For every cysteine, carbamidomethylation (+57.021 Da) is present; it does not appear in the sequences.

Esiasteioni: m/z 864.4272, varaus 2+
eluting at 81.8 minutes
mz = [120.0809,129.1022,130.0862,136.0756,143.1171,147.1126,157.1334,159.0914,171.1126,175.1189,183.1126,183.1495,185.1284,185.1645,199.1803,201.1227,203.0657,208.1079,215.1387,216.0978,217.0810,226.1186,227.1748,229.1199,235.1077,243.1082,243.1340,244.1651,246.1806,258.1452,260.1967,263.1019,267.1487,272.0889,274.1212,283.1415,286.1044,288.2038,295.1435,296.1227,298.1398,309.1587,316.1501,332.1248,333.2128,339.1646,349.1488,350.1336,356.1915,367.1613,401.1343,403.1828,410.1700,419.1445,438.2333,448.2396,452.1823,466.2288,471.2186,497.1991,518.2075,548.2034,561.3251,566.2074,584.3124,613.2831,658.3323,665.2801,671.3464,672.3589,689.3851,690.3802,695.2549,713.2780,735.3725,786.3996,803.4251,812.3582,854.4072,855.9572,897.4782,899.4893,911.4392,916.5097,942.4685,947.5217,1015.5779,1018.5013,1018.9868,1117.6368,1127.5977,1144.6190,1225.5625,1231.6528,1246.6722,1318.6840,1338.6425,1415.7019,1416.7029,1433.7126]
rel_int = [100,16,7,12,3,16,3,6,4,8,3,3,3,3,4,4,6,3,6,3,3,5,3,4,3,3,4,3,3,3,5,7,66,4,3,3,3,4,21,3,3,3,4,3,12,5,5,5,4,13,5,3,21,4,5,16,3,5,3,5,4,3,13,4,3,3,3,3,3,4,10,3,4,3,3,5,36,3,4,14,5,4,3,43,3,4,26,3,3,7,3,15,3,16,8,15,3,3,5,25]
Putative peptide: FFDSSEVLNQLDSVK - confident
Molecular formula: C77H118N18O27
Theoretical neutral mass: 1726.8414 Da
Backbone bonds with an ion: 13 of 14
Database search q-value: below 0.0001
Protein's organism: Nasonia vitripennis
Annotated peaks: {"F immonium": 120.0809, "a2": 267.1487, "y8": 916.5097, "y7": 803.4251, "y9": 1015.5779, "y13": 1433.7126, "b3": 410.1700, "b2": 295.1435, "y11": 1231.6528, "y1": 147.1126, "y4": 448.2396, "y1-H2O": 129.1022, "y12": 1318.6840, "y10": 1144.6190, "y5": 561.3251, "y3": 333.2128, "y6": 689.3851, "y1-NH3": 130.0862, "int. FD": 263.1019, "int. DS": 203.0657, "int. FDS": 350.1336, "b4": 497.1991, "y7-NH3": 786.3996, "int. EV": 229.1199, "int. EV-CO": 201.1227, "y8-NH3": 899.4893, "y6-NH3": 672.3589, "int. SEV": 316.1501, "int. LNQ": 356.1915, "int. FDS-H2O": 332.1248, "y10-NH3": 1127.5977, "int. NQ": 243.1082, "int. SE": 217.0810, "int. SSEV": 403.1828, "int. FD-CO": 235.1077, "y2": 246.1806, "b6": 713.2780, "int. SEV-H2O": 298.1398, "y13-H2O": 1415.7019, "int. NQLD": 471.2186}

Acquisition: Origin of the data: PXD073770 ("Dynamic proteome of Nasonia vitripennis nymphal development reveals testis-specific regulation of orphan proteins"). The sample analysed here came from Nasonia vitripennis. The proteins underwent trypsin digestion. These spectra were measured on Q Exactive HF.